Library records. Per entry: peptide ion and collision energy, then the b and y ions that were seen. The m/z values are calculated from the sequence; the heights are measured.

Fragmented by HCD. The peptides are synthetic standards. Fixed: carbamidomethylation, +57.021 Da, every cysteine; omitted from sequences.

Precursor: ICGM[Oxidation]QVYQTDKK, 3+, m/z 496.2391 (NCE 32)
147.113 150 y1
274.122 160 b2
275.208 549 y2
331.143 170 b3
390.235 120 y3
391.706 50 y6^2
478.179 200 b4
491.282 380 y4
505.269 30 y8^2
578.787 50 y9^2
606.237 340 b5
607.298 180 y10^2
619.341 310 y5
687.313 410 y11^2
705.306 130 b6
782.404 999 y6
868.369 10 b7
881.473 240 y7
1009.531 160 y8
1156.567 10 y9
1213.588 10 y10

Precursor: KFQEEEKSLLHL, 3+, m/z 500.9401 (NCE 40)
132.102 99 y1
269.161 999 y2
276.171 74 b2
355.732 25 y6^2
382.245 185 y3
404.229 74 b3
503.746 49 b8^2
533.272 74 b4
560.288 37 b9^2
582.361 247 y5
613.325 12 y10^2
662.314 49 b5
686.859 25 y11^2
710.456 74 y6
791.357 86 b6
839.499 37 y7
919.452 37 b7
968.541 37 y8
1097.584 49 y9

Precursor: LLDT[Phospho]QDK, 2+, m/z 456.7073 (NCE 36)
147.113 999 y1
227.175 170 b2
262.140 649 y2
390.198 250 y3
686.239 120 y5
799.323 170 y6

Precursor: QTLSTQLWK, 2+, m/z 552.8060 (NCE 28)
147.113 311 y1
230.114 182 b2
333.192 441 y2
343.198 65 b3
381.711 13 y6^2
430.230 78 b4
438.253 52 y7^2
446.276 182 y3
531.277 13 b5
574.335 182 y4
675.382 415 y5
762.414 999 y6
772.420 26 b7
875.499 584 y7
976.546 130 y8

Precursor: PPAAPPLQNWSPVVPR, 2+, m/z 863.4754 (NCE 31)
175.119 20 y1
195.113 50 b2
266.150 160 b3
272.172 100 y2
337.187 400 b4
371.240 20 y3
434.240 50 b5
567.361 70 y5
644.377 10 b7
646.859 30 y11^2
654.393 50 y6
695.385 999 y12^2
730.904 40 y13^2
772.435 20 b8
814.949 90 y15^2
840.473 40 y7
954.516 70 y8
1082.574 50 y9
1159.589 20 b11
1195.658 20 y10
1292.711 150 y11
1389.764 420 y12
1454.779 20 b14
1460.801 50 y13
1531.838 40 y14
1628.891 20 y15

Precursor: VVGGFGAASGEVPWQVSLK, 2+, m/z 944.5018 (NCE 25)
199.144 30 b2
313.187 30 b4
347.229 260 y3
446.297 120 y4
460.255 40 b5
588.314 130 b7
659.351 140 b8
746.383 50 b9
788.412 50 y15^2
845.433 170 y17^2
857.488 999 y7
932.447 130 b11
956.556 240 y8
1031.516 340 b12
1085.599 50 y9
1142.620 350 y10
1229.652 549 y11
1300.690 490 y12
1371.727 120 y13
1428.748 290 y14
1442.706 30 b15
1541.775 40 b16
1575.817 40 y15
1689.859 40 y17